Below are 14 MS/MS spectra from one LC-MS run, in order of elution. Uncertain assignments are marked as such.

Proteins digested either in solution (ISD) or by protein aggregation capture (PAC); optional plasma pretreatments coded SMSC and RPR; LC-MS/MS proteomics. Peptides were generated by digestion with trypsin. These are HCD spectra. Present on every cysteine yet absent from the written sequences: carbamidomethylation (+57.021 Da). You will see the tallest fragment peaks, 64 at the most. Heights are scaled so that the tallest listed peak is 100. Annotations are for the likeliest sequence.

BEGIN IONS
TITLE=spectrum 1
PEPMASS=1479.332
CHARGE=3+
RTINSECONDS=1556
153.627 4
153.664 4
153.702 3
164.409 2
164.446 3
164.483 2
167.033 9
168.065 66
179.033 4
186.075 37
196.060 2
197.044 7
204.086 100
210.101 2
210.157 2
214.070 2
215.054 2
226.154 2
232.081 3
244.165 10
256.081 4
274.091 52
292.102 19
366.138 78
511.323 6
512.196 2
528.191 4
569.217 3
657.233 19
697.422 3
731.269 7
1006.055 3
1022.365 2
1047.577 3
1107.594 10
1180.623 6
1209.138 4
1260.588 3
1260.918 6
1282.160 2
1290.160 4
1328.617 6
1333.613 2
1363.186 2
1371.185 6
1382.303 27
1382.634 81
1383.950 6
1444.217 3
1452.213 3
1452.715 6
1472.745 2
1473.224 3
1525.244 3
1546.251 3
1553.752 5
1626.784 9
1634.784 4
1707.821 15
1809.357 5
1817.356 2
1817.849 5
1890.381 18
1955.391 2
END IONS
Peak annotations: no assignments
Possible sequences: not identified

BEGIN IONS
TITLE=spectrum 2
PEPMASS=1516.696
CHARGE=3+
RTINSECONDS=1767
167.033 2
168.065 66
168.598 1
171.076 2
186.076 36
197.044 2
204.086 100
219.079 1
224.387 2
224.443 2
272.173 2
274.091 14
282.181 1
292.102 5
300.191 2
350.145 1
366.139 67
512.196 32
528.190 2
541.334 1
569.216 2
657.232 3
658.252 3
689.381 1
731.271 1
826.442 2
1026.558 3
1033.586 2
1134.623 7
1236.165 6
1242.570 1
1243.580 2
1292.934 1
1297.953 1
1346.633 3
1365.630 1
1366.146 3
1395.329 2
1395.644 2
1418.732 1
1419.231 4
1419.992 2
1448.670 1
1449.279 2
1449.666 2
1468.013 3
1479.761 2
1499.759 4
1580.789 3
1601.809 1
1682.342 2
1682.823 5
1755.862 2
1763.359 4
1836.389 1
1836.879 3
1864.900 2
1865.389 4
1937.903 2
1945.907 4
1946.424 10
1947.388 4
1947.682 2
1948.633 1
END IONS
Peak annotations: {"689.381": "y6", "826.442": "y7 +H", "1026.558": "y9 +SI", "300.191": "b3 +VVT", "541.334": "b6 +VAA", "282.181": "b3-18", "168.065": "HexNAc-2H2O oxonium", "186.076": "HexNAc-H2O oxonium", "204.086": "HexNAc oxonium", "366.139": "HexHexNAc oxonium", "512.196": "HexHexNAcFuc oxonium", "528.190": "Hex2HexNAc oxonium", "1134.623": "Y1^2", "1236.165": "Y2^2"}
Possible sequences:
1) VVTVAALGTNISIHKDEIGK, glycosylated (about 2483 Da of glycan, composition uncertain): highly likely, 90%

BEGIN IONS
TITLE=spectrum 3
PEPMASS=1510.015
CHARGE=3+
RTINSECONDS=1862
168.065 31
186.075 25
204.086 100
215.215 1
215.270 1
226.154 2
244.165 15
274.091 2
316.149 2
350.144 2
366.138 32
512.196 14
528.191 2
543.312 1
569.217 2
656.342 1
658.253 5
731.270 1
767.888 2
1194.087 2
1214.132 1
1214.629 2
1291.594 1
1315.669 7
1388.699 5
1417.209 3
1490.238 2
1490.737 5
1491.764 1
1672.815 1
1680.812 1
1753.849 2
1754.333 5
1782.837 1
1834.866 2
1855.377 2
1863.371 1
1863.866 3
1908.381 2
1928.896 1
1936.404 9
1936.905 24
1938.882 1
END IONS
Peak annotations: no assignments
Possible sequences: unassigned

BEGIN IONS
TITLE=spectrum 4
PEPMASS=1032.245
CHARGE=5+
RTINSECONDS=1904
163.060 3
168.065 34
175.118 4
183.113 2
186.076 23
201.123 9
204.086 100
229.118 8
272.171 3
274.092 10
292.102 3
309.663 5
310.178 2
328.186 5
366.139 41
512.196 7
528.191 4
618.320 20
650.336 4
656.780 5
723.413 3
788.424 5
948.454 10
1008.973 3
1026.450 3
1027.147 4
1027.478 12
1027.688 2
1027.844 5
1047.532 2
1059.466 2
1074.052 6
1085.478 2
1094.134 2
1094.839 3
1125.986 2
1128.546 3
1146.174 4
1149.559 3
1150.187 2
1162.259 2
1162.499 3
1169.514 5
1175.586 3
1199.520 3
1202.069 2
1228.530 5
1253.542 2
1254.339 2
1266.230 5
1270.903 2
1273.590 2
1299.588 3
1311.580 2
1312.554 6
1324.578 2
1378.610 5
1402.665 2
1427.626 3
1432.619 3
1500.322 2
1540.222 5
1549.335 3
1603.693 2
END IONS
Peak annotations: no assignments
Possible sequences: not identified

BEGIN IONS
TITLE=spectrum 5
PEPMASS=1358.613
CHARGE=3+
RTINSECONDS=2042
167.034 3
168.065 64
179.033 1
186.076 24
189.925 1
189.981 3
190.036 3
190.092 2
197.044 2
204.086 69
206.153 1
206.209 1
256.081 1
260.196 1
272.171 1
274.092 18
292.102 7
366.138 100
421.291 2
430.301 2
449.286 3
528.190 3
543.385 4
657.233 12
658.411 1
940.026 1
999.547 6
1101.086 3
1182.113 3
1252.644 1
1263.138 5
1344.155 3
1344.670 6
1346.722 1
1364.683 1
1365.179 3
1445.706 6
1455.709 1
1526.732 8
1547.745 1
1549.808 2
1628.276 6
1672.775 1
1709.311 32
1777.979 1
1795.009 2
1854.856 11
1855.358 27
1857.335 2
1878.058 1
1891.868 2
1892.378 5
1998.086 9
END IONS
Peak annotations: {"260.196": "y2 +IK", "430.301": "y4 +GL", "543.385": "y5 +I", "658.411": "y6 +D", "1346.722": "y12", "449.286": "b4", "421.291": "a4", "168.065": "HexNAc-2H2O oxonium", "186.076": "HexNAc-H2O oxonium", "204.086": "HexNAc oxonium", "274.092": "NeuAc-H2O oxonium", "292.102": "NeuAc oxonium", "366.138": "HexHexNAc oxonium", "528.190": "Hex2HexNAc oxonium", "657.233": "HexHexNAcNeuAc oxonium", "999.547": "Y1^2", "1101.086": "Y2^2", "1182.113": "Y3^2", "1263.138": "Y4^2", "1344.155": "Y5^2", "1795.009": "Y0", "1998.086": "Y1"}
Possible sequences:
1) VVLHPN[Glycan:HexNAc5Hex6NeuAc1]YSQVDIGLIK: highly likely, 90%
Monoisotopic mass: 4072.8132 Da

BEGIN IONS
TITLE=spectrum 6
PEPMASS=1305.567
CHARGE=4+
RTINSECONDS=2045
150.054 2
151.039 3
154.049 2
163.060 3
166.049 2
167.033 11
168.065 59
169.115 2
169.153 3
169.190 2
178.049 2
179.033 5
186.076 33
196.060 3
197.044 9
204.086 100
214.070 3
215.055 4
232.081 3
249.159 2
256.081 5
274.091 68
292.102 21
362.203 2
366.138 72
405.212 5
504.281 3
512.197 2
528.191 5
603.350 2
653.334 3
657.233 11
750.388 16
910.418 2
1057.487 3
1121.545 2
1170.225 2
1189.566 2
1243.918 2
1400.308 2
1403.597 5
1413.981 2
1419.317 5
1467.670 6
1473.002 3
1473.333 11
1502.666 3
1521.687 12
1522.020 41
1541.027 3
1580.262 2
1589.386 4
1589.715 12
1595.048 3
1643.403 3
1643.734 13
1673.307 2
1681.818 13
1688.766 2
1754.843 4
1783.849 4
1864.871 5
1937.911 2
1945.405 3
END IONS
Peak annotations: {"362.203": "y3 +NTK", "653.334": "y6 +PGH", "750.388": "y7 +P", "910.418": "y8 +C", "1057.487": "y9 +F", "1403.597": "y13", "1502.666": "y14 +V", "1688.766": "y16 +SV", "405.212": "b3 +YIQ", "504.281": "b4 +V", "603.350": "b5 +V", "1783.849": "y17-18", "249.159": "a2", "168.065": "HexNAc-2H2O oxonium", "186.076": "HexNAc-H2O oxonium", "204.086": "HexNAc oxonium", "274.091": "NeuAc-H2O oxonium", "292.102": "NeuAc oxonium", "366.138": "HexHexNAc oxonium", "512.197": "HexHexNAcFuc oxonium", "528.191": "Hex2HexNAc oxonium", "657.233": "HexHexNAcNeuAc oxonium", "1121.545": "Y1^3", "1170.225": "Y1+Fuc^3", "1580.262": "Y0^2", "1681.818": "Y1^2", "1754.843": "Y1+Fuc^2", "1945.405": "Y4^2"}
Possible sequences:
1) YIQVVYLHNNN[Glycan:HexNAc4Hex5Fuc1NeuAc1]ISVVGSSDFCPPGHNTK: highly likely, 90%
Monoisotopic mass: 5218.2593 Da

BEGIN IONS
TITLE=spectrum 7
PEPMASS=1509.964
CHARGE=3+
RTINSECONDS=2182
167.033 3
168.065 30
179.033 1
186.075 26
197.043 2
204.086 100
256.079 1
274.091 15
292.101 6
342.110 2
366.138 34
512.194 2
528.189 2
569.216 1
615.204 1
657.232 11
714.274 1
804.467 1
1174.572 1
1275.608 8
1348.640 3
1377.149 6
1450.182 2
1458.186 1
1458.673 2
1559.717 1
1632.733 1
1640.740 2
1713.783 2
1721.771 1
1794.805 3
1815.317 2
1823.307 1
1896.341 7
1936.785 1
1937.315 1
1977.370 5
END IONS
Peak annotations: no assignments
Possible sequences: no peptide assigned

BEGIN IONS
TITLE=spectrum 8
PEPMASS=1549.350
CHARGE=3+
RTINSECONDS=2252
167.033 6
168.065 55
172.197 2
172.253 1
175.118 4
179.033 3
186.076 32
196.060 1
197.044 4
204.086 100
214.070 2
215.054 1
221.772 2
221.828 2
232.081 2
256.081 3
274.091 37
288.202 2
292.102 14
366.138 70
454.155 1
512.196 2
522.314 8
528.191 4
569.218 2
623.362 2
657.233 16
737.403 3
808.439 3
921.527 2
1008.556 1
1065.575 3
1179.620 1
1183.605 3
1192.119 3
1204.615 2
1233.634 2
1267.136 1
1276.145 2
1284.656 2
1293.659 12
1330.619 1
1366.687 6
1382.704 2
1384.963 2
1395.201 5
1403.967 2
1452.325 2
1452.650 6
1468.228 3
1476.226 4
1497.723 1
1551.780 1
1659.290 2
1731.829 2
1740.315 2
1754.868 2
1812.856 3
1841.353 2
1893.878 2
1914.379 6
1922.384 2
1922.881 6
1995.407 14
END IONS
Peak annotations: {"175.118": "y1 +R", "288.202": "y2 +L", "522.314": "y4 +PH", "623.362": "y5 +T", "737.403": "y6 +N", "808.439": "y7 +A", "921.527": "y8 +L", "1008.556": "y9 +S", "1065.575": "y10 +G", "1179.620": "y11 +N", "1551.780": "y15", "1204.615": "b12", "168.065": "HexNAc-2H2O oxonium", "186.076": "HexNAc-H2O oxonium", "204.086": "HexNAc oxonium", "274.091": "NeuAc-H2O oxonium", "292.102": "NeuAc oxonium", "366.138": "HexHexNAc oxonium", "512.196": "HexHexNAcFuc oxonium", "528.191": "Hex2HexNAc oxonium", "657.233": "HexHexNAcNeuAc oxonium", "1192.119": "Y0^2", "1293.659": "Y1^2", "1366.687": "Y1+Fuc^2", "1395.201": "Y2^2", "1468.228": "Y2+Fuc^2", "1476.226": "Y3^2"}
Possible sequences:
1) LGLSFNSISAVDN[Glycan:HexNAc5Hex5Fuc1NeuAc1]GSLANTPHLR: highly likely, 90%
Monoisotopic mass: 4645.0435 Da

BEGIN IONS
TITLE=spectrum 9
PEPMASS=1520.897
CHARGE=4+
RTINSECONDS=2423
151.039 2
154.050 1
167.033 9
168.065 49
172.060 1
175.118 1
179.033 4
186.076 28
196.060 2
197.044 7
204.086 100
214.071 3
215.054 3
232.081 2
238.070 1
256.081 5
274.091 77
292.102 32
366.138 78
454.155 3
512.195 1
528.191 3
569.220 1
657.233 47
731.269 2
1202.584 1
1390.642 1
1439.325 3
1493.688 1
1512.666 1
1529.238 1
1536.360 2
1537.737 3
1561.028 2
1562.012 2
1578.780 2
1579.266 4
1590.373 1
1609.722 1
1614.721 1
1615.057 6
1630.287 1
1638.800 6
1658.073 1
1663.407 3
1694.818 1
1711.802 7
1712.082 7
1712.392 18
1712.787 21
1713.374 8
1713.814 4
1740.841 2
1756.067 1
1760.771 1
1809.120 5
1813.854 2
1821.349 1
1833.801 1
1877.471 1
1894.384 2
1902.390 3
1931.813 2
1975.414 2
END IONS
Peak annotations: no assignments
Possible sequences: unknown

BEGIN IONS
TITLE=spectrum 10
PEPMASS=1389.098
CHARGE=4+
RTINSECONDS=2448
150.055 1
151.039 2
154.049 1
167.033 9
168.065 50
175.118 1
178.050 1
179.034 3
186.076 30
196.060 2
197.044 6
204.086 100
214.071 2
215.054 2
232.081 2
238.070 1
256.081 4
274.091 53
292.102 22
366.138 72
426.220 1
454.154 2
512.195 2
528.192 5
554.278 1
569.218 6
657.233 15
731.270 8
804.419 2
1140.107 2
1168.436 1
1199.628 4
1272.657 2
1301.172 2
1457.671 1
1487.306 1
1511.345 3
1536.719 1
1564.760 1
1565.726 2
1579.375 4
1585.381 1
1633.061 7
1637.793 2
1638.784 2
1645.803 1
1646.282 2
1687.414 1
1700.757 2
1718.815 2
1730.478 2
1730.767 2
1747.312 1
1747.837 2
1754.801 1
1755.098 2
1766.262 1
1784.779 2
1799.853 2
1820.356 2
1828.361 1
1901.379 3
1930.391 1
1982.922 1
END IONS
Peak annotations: {"175.118": "y1 +R", "426.220": "y3 +HN", "554.278": "y4 +Q", "804.419": "y6 +HL", "168.065": "HexNAc-2H2O oxonium", "186.076": "HexNAc-H2O oxonium", "204.086": "HexNAc oxonium", "274.091": "NeuAc-H2O oxonium", "292.102": "NeuAc oxonium", "366.138": "HexHexNAc oxonium", "512.195": "HexHexNAcFuc oxonium", "528.192": "Hex2HexNAc oxonium", "657.233": "HexHexNAcNeuAc oxonium", "1199.628": "Y1^2", "1272.657": "Y1+Fuc^2", "1301.172": "Y2^2"}
Possible sequences:
1) LGSFEGLVNLTFIHLQHNR plus an N-glycan near 3356 Da; its composition is open, taking the precursor as the M+2 isotope peak: highly likely, 90%

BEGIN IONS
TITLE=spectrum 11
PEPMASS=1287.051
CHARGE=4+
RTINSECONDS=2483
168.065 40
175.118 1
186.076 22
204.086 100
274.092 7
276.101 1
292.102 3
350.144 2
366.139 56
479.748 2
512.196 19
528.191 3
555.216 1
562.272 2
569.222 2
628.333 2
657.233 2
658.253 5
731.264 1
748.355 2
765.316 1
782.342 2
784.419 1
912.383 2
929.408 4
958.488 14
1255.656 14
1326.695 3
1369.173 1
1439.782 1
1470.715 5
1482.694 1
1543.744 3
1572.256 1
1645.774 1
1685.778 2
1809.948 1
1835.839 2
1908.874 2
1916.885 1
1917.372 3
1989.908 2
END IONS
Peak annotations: {"175.118": "y1 +R", "562.272": "y5", "748.355": "y6 +W", "958.488": "y8 +PI", "479.748": "y8^2", "1255.656": "y11 +PSI", "628.333": "y11^2", "1326.695": "y12 +A", "1439.782": "y13 +L", "555.216": "b5", "782.342": "b7 +QV", "929.408": "b8 +F", "1482.694": "b14", "765.316": "b7-17", "912.383": "b8-17", "168.065": "HexNAc-2H2O oxonium", "186.076": "HexNAc-H2O oxonium", "204.086": "HexNAc oxonium", "274.092": "NeuAc-H2O oxonium", "292.102": "NeuAc oxonium", "366.139": "HexHexNAc oxonium", "528.191": "Hex2HexNAc oxonium", "657.233": "HexHexNAcNeuAc oxonium", "1369.173": "Y0^2", "1470.715": "Y1^2", "1572.256": "Y2^2"}
Possible sequences:
1) NPNNDQVFPNGTLAPSIPIWGGSWR plus an N-glycan near 2408 Da; its composition is open: highly likely, 90%

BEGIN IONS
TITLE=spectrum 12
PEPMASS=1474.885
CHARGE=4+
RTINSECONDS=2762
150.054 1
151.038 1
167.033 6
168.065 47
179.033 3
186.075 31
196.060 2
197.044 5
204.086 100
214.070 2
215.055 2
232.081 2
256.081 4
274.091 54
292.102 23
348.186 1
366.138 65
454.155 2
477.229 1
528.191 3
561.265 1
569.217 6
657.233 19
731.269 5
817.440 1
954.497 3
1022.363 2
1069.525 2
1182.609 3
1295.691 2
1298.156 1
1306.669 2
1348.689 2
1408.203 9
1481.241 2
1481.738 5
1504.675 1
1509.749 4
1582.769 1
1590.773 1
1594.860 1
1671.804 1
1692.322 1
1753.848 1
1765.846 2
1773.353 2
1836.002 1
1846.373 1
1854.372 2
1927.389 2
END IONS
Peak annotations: {"348.186": "y3 +NSK", "477.229": "y4 +E", "817.440": "y7 +NLL", "954.497": "y8 +H", "1069.525": "y9 +D", "1182.609": "y10 +L", "1295.691": "y11 +I", "1594.860": "y13 +WL", "1836.002": "y15 +LQ", "561.265": "b5", "168.065": "HexNAc-2H2O oxonium", "186.075": "HexNAc-H2O oxonium", "204.086": "HexNAc oxonium", "274.091": "NeuAc-H2O oxonium", "292.102": "NeuAc oxonium", "366.138": "HexHexNAc oxonium", "528.191": "Hex2HexNAc oxonium", "657.233": "HexHexNAcNeuAc oxonium", "1306.669": "Y0^2", "1408.203": "Y1^2", "1481.241": "Y1+Fuc^2", "1509.749": "Y2^2", "1582.769": "Y2+Fuc^2", "1590.773": "Y3^2", "1671.804": "Y4^2", "1481.738": "Y1+Fuc^2 iso1"}
Possible sequences:
1) AFEN[Glycan:HexNAc7Hex7Fuc1NeuAc2]VTDLQWLILDHNLLENSK: highly likely, 90%
Monoisotopic mass: 5895.5023 Da

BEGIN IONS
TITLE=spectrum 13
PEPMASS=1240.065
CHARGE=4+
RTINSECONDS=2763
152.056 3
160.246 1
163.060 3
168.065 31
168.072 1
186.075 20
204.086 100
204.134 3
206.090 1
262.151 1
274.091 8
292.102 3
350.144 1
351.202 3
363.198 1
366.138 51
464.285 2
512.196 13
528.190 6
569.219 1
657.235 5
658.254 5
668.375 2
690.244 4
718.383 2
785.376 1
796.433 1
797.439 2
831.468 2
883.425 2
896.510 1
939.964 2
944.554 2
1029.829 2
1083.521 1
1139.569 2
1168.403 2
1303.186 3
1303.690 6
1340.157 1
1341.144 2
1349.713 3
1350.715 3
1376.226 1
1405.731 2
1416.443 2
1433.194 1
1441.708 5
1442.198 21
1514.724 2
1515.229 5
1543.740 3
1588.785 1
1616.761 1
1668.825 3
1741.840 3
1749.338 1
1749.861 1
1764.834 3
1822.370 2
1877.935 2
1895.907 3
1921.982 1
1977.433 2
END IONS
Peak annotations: {"262.151": "y2 +SR", "363.198": "y3 +T", "718.383": "y6 +NQL", "831.468": "y7 +L", "944.554": "y8 +I", "1441.708": "b14-17", "168.065": "HexNAc-2H2O oxonium", "186.075": "HexNAc-H2O oxonium", "204.086": "HexNAc oxonium", "274.091": "NeuAc-H2O oxonium", "292.102": "NeuAc oxonium", "366.138": "HexHexNAc oxonium", "512.196": "HexHexNAcFuc oxonium", "528.190": "Hex2HexNAc oxonium", "657.235": "HexHexNAcNeuAc oxonium", "1303.186": "Y1^2", "1376.226": "Y1+Fuc^2", "1303.690": "Y1^2 iso1"}
Possible sequences:
1) LSLLEEPGN[Glycan:HexNAc5Hex5Fuc1NeuAc2]GTFTVILNQLTSR as its M+1 isotope: highly likely, 90%
Monoisotopic mass: 4955.1950 Da

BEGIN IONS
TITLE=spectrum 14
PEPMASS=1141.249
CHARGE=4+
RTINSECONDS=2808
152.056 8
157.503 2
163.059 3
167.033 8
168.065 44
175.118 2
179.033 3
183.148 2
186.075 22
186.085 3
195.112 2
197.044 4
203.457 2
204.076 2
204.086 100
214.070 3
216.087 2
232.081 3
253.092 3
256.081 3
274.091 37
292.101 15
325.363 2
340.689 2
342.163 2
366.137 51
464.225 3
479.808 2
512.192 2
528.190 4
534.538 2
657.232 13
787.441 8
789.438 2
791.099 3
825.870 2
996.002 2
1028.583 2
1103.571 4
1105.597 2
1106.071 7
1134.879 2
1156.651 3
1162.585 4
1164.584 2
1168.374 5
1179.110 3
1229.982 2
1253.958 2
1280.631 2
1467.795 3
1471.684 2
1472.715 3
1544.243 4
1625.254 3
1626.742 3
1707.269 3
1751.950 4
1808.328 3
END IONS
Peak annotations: {"175.118": "y1 +R", "464.225": "y4 +SAM", "787.441": "y7 +PLL", "1028.583": "y9 +QL", "1156.651": "y10 +Q", "253.092": "b2 +DH", "168.065": "HexNAc-2H2O oxonium", "186.075": "HexNAc-H2O oxonium", "204.086": "HexNAc oxonium", "274.091": "NeuAc-H2O oxonium", "292.101": "NeuAc oxonium", "366.137": "HexHexNAc oxonium", "512.192": "HexHexNAcFuc oxonium", "528.190": "Hex2HexNAc oxonium", "657.232": "HexHexNAcNeuAc oxonium", "1106.071": "Y1^2", "1179.110": "Y1+Fuc^2", "1280.631": "Y2+Fuc^2", "186.085": "NA internal"}
Possible sequences:
1) DHN[Glycan:HexNAc5Hex5Fuc1NeuAc2]ATSILQQLPLLSAMR: highly likely, 90%
Monoisotopic mass: 4560.9669 Da